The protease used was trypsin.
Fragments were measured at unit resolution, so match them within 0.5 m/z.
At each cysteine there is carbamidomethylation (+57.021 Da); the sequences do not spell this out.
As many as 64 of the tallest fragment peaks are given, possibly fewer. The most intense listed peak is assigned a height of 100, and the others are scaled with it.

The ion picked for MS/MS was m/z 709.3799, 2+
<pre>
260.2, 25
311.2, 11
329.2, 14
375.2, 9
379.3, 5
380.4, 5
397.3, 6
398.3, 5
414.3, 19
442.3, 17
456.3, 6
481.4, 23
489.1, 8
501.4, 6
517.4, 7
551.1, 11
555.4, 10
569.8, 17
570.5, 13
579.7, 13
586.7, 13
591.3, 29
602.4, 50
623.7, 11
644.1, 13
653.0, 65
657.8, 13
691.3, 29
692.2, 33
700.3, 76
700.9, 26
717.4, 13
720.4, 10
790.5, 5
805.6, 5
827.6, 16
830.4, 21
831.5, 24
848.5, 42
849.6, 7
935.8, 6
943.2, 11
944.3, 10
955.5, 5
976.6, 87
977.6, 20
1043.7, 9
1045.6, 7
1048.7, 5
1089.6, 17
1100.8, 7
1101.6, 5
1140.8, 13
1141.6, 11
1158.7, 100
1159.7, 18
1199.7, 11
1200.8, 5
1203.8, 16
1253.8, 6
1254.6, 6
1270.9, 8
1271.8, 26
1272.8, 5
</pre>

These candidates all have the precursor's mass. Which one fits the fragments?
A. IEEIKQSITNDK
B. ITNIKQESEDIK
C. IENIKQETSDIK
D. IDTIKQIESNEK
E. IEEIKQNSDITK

Candidate B. b and y ions with a match: 4 for A, 20 for B, 8 for C, 2 for D and 3 for E.

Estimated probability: 99%
Peak assignments:
| m/z | ion |
|---|---|
| 260.2 | y2 |
| 311.2 | b3-H2O |
| 329.2 | b3 |
| 375.2 | y3 |
| 414.3 | a4 or b7²⁺ |
| 442.3 | b4 |
| 489.1 | y8²⁺ |
| 570.5 | b5 |
| 591.3 | y5 |
| 602.4 | y10²⁺ |
| 644.1 | y11-H2O²⁺ |
| 653.0 | y11²⁺ |
| 700.3 | p-H2O²⁺ |
| 720.4 | y6 |
| 827.6 | b7 |
| 848.5 | y7 |
| 849.6 | y7+i |
| 976.6 | y8 |
| 977.6 | y8+i |
| 1043.7 | b9 |
| 1089.6 | y9 |
| 1158.7 | b10 |
| 1159.7 | b10+i |
| 1203.8 | y10 |
| 1253.8 | b11-H2O |
| 1271.8 | b11 |
| 1272.8 | b11+i |